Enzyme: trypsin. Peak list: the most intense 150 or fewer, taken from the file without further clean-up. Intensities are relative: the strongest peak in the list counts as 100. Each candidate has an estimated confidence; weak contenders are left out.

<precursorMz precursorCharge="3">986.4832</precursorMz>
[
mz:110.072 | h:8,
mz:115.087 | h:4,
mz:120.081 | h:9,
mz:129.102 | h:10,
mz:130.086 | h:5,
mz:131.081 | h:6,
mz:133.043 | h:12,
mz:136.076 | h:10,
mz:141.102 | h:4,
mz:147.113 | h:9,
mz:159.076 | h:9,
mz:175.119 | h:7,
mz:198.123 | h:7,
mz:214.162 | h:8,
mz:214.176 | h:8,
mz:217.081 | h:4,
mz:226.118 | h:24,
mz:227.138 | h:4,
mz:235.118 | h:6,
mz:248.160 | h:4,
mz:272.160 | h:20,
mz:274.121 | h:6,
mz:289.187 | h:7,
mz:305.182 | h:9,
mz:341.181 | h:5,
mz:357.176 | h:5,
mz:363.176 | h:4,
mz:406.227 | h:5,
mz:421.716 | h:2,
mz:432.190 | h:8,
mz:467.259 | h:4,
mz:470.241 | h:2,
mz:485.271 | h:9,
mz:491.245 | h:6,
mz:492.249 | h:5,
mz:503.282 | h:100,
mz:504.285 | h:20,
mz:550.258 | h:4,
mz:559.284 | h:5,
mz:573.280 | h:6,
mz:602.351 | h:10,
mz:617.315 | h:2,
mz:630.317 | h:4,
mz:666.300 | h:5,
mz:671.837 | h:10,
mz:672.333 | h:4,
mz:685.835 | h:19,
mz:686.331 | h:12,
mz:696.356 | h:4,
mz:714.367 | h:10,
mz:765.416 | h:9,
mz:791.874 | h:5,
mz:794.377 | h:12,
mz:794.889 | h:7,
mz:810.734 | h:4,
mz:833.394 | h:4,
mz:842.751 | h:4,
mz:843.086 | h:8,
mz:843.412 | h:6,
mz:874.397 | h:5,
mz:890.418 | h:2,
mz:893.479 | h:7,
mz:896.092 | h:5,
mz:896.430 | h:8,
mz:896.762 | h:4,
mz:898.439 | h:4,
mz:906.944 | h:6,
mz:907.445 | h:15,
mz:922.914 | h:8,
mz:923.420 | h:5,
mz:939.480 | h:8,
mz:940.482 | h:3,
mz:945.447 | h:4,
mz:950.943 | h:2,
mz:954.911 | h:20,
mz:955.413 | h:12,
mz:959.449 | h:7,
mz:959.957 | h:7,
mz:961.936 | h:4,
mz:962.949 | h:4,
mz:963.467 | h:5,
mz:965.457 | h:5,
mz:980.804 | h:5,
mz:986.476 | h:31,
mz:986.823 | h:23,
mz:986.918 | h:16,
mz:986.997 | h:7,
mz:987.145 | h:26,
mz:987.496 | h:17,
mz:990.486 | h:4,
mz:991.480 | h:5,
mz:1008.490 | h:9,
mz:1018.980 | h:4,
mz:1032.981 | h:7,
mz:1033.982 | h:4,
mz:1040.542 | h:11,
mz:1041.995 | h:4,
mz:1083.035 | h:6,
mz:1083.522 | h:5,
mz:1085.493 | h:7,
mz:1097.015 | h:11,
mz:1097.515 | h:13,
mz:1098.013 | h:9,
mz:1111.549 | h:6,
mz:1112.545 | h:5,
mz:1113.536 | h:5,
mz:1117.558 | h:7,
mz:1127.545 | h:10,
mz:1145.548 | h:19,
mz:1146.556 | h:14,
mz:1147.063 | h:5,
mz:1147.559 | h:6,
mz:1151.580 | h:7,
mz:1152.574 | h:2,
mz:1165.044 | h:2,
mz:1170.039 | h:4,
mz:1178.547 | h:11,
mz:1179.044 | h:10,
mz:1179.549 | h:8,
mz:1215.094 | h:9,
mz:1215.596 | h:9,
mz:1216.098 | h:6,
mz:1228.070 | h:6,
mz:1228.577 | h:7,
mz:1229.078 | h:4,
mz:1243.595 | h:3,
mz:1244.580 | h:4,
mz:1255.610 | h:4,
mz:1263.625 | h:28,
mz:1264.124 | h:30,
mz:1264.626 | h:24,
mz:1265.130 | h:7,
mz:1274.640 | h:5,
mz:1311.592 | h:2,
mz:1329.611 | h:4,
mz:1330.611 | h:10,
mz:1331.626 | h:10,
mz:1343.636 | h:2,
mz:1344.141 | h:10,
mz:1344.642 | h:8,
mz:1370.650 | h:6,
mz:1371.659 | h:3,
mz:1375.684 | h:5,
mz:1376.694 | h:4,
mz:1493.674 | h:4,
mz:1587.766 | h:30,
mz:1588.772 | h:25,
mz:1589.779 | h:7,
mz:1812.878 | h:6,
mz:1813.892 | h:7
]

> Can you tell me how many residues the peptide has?
Peptide length = 26 residues.

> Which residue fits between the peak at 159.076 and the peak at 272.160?
That is a gap of 113.084, so it matches leucine or isoleucine (L/I) (residue mass 113.084).

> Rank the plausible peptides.
1. SAIC(cam)PHQLTHPQPDTSFFQYVPTGTK, 99%

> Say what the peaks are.
imm(H) (110.072), imm(F) (120.081), y1-H2O (129.102), y1-NH3 (130.086), a2 (131.081), imm(C(cam)) (133.043), imm(Y) (136.076), y1 (147.113), b2 (159.076), PQ-CO internal (198.123), DT internal (217.081), PQ internal (226.118), PH internal (235.118), y2 (248.160), b3 (272.160), IC(cam) internal (274.121), y3 (305.182), PTGT internal (357.176), PHQ internal (363.176), y4 (406.227), b4 (432.190), y5-H2O (485.271), y5 (503.282), y5 iso1 (504.285), b10²⁺ (573.280), y6 (602.351), b6 (666.300), b12²⁺ (685.835), b12²⁺ iso1 (686.331), PHQLTH internal (714.367), y7 (765.416), b14²⁺ (791.874), b15-H2O²⁺ (833.394), b8-NH3 (890.418), y8 (893.479), y23³⁺ (896.092), y23³⁺ iso1 (896.430), y23³⁺ iso2 (896.762), y16²⁺ (906.944), b8 (907.445), b17²⁺ (959.449), b17²⁺ iso1 (959.957), prec-NH3³⁺ (980.804), prec³⁺ (986.476), b9-H2O (990.486), b9 (1008.490), b18²⁺ (1032.981), y9 (1040.542), b19²⁺ (1097.015), b19²⁺ iso1 (1097.515), b19²⁺ iso2 (1098.013), a10 (1117.558), b10-H2O (1127.545), b10 (1145.548), b10 iso1 (1146.556), b10 iso2 (1147.559), b20-NH3²⁺ (1170.039), b20²⁺ (1178.547), b20²⁺ iso1 (1179.044), b20²⁺ iso2 (1179.549), y21²⁺ (1215.094), y21²⁺ iso1 (1215.596), y21²⁺ iso2 (1216.098), b21²⁺ (1228.070), b21²⁺ iso1 (1228.577), b21²⁺ iso2 (1229.078), y22²⁺ (1263.625), y22²⁺ iso1 (1264.124), y22²⁺ iso2 (1264.626), y22²⁺ iso3 (1265.130), y11 (1274.640), y23²⁺ (1343.636), b12 (1370.650), b12 iso1 (1371.659), y12 (1375.684), y12 iso1 (1376.694), y14 (1587.766), y14 iso1 (1588.772), y14 iso2 (1589.779), y16 (1812.878), y16 iso1 (1813.892)